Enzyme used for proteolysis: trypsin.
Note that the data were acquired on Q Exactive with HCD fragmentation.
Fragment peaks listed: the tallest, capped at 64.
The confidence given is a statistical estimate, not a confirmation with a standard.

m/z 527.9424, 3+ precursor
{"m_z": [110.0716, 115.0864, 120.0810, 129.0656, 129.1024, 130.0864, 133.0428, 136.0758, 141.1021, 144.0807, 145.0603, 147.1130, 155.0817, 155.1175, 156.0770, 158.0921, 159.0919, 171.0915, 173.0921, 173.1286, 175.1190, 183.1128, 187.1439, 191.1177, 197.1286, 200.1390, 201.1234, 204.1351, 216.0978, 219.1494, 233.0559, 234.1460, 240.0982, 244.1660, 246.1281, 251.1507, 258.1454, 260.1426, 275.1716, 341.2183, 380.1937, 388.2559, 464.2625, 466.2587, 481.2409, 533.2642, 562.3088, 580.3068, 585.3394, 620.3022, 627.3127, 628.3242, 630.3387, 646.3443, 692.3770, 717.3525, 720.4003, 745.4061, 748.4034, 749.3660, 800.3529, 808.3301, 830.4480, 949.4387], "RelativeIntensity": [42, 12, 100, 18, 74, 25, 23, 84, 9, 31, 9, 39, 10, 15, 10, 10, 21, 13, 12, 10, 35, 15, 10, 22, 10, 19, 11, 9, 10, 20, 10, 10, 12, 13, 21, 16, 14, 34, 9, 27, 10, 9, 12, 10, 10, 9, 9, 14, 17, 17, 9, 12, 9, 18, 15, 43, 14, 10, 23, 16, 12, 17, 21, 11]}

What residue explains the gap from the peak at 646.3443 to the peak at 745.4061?
The gap is 99.0618, which matches valine (V), residue mass 99.0684.

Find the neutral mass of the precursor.
1580.805 Da, which is the difference m/z − 1.00728 multiplied by 3.

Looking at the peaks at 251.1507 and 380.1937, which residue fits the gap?
Observed difference: 129.0430. Matching residue: glutamate (E). Residue mass: 129.0426.

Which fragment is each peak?
* 147.1130 = y1+ +K
* 275.1716 = y2+ +Q
* 388.2559 = y3+ +L
* 646.3443 = y5+ +EE
* 745.4061 = y6+ +V
* 251.1507 = b2+ +IH
* 380.1937 = b3+ +E
* 481.2409 = b4+ +T
* 580.3068 = b5+ +V
* 533.2642 = b9++
* 129.1024 = y1-H2O+
* 130.0864 = y1-NH3+
* 258.1454 = y2-NH3+
* 628.3242 = y5-H2O+
* 110.0716 = imm(H)

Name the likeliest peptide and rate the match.
IHETVEQVEELQK - secure